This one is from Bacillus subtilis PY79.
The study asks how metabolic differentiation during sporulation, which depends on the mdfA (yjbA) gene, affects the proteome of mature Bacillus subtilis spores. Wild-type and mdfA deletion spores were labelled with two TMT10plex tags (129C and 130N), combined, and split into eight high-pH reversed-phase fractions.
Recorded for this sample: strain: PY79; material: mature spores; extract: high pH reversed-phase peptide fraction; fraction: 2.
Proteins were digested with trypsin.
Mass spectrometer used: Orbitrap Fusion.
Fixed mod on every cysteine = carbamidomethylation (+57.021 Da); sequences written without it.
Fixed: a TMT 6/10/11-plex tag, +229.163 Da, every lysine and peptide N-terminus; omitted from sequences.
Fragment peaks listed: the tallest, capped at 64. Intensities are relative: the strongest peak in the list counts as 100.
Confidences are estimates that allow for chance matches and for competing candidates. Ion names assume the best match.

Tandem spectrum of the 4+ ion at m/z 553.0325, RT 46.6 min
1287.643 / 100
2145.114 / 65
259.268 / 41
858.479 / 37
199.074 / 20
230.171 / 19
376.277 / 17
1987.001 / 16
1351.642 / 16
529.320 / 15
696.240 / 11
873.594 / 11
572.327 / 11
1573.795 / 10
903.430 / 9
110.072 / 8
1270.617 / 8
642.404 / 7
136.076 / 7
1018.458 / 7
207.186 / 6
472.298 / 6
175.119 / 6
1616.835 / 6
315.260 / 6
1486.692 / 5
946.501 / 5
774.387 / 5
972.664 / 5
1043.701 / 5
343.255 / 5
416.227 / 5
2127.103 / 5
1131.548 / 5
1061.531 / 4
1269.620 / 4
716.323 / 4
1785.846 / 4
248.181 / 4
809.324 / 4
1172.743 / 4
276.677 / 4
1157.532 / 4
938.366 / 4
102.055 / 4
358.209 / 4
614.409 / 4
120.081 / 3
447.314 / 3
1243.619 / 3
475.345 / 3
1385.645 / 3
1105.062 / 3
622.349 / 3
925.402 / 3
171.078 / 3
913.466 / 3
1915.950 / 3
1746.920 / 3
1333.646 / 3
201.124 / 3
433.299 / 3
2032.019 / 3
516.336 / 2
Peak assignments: y11-CH4SO at 1287.643 | b6 at 858.479 | cleaved tag at 230.171 | y11 at 1351.642 | b3 at 529.320 | y5-CH4SO at 572.327 | b12 at 1573.795 | y8-CH4SO at 903.430 | b4 at 642.404 | y9-CH4SO at 1018.458 | b2 at 472.298 | y1 at 175.119 | a1 at 315.260 | y7-CH4SO at 774.387 | b1 at 343.255 | y4-CH4SO at 416.227 | imm(E) at 102.055 | a4 at 614.409 | precursor²⁺ at 1105.062
Potential peptides:
- IEGITDLRDESDRTGM(ox)R - probable, 90%
Calculated monoisotopic mass: 2208.1007 Da
Precursor mass error: +0.1 ppm
Share of listed intensity explained: 45%
Bonds covered: 7 of 16
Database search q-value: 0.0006
Source protein: DNA gyrase subunit A (gyrA, P05653)
Protein positions: 286-302
Order not shown by the fragments: T5-D6, L7-D12, R13-M16